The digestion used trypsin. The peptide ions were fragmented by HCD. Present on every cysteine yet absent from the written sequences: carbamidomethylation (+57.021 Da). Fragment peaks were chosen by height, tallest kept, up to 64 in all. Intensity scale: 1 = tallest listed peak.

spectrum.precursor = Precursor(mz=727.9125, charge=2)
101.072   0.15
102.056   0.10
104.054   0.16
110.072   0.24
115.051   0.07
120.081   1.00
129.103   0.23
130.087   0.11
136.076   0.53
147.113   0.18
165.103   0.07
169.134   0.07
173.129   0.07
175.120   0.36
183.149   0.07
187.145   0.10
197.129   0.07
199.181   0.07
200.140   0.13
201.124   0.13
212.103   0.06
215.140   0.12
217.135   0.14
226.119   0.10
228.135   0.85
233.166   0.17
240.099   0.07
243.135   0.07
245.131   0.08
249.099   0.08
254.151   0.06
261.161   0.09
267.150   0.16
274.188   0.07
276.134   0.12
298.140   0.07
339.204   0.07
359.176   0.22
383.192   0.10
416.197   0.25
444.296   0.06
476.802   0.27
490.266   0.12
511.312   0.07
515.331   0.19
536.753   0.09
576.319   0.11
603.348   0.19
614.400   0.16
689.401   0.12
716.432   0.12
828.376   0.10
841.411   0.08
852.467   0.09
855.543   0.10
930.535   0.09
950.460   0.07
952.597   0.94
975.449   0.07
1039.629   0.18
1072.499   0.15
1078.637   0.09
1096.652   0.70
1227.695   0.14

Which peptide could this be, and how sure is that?
(+43.01)-ALMGSPQLVAAVVR 99%

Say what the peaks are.
952.597  y9
228.135  b2
1096.652  y11
175.120  y1
476.802  y9++
416.197  b4
359.176  b3
515.331  y5
1039.629  y10
614.400  y6
104.054  M immonium
101.072  Q immonium
1227.695  y12
217.135  internal LM-CO
200.140  a2
226.119  internal PQ
855.543  y8
1078.637  y11-H2O
245.131  internal LM
115.051  b1
274.188  y2
511.312  y10-H2O++
339.204  internal PQL
444.296  y4

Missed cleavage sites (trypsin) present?
There are none.

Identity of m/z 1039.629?
That's y10 at m/z 1039.629, in other words the last 10 residues (SPQLVAAVVR), charge 1+.

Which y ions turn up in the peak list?
y1, y2, y4, y5, y6, y8, y9, y10, y11 and y12.